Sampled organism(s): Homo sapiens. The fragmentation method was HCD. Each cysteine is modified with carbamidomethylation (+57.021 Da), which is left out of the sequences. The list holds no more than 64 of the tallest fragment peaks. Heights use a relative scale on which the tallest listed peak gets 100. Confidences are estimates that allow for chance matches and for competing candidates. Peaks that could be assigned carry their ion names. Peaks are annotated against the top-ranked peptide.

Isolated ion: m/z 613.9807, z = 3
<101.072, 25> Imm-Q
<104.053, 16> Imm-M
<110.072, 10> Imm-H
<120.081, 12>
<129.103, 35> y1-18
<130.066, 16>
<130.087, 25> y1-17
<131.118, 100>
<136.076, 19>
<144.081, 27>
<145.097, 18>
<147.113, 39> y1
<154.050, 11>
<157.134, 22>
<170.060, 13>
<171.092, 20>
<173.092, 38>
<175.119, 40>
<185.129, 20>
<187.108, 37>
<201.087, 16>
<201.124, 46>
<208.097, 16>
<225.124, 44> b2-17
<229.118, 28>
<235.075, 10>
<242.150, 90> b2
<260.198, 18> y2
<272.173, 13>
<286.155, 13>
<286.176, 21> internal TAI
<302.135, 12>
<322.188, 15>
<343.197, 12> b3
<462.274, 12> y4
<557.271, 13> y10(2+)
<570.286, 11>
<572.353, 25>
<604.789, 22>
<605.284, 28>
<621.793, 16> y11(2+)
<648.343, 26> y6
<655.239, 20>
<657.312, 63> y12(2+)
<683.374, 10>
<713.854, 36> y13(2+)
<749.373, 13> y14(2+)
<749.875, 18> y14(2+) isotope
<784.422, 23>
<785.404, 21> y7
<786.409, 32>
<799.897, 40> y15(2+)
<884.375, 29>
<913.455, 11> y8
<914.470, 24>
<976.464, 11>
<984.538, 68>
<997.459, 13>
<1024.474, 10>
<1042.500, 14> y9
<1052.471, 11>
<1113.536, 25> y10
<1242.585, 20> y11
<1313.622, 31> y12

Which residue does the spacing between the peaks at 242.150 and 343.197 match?
The residue mass of threonine (T) is 101.048, which matches the gap of 101.047.

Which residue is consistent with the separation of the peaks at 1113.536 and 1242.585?
The residue matching the gap of 129.049 is glutamate (E), residue mass 129.043.

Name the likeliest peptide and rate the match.
LQTAIAEAEQHGEMALK
Probability: 0.99